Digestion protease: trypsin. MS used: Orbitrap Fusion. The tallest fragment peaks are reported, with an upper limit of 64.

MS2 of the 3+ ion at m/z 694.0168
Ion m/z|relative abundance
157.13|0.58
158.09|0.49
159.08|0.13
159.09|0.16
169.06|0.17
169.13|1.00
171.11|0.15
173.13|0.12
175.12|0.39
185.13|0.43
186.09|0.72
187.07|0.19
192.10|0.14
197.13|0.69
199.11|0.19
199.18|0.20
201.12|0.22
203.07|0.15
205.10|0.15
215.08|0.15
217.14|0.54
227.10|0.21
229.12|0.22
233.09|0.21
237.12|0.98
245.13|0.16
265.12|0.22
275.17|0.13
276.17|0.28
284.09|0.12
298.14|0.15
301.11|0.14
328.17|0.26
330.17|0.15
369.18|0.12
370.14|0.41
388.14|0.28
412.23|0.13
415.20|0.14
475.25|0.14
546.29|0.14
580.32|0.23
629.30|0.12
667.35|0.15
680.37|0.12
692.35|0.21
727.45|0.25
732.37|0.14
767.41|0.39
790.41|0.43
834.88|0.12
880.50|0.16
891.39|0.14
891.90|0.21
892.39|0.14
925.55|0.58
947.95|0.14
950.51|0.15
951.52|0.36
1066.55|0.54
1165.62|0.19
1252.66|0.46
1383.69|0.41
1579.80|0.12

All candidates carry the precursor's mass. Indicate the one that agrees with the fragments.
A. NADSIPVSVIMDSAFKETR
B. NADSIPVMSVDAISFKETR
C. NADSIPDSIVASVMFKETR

B, that is, NADSIPVMSVDAISFKETR.

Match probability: 0.99
Peaks accounted for: {"158.09": "a2", "169.06": "b2-NH3", "175.12": "y1", "186.09": "b2", "276.17": "y2", "284.09": "b3-NH3", "301.11": "b3", "328.17": "PVM internal", "370.14": "b4-H2O", "388.14": "b4", "415.20": "PVMS internal", "680.37": "y5", "692.35": "y12^2+", "767.41": "y6", "790.41": "y14^2+", "880.50": "y7", "951.52": "y8", "1066.55": "y9", "1165.62": "y10", "1252.66": "y11", "1383.69": "y12", "1579.80": "y14"}